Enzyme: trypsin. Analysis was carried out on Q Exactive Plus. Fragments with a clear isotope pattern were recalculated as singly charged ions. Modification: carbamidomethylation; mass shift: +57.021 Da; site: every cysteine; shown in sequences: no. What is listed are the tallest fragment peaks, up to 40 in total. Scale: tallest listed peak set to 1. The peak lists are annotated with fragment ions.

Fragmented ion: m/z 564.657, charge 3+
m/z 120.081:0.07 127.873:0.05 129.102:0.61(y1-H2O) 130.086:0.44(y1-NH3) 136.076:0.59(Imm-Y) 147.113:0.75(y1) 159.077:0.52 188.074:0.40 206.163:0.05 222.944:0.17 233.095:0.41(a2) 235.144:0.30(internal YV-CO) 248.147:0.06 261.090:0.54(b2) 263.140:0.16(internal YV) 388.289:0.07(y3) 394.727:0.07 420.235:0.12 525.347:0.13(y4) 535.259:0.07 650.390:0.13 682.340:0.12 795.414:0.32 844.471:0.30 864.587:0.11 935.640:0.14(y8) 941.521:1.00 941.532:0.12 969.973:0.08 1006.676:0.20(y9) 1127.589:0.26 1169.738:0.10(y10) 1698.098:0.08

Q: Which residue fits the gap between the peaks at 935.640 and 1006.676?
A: The spacing of 71.036 matches alanine (A), whose residue mass is 71.037.

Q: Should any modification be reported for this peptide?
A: None.

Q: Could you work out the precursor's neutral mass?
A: 1690.949 Da, the result of (m/z minus 1.00728) times 3.

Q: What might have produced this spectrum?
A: MEYVYAALLLHKLK [99%]

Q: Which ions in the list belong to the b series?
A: b2.

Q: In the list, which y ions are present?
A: y1, y3, y4, y8, y9 and y10.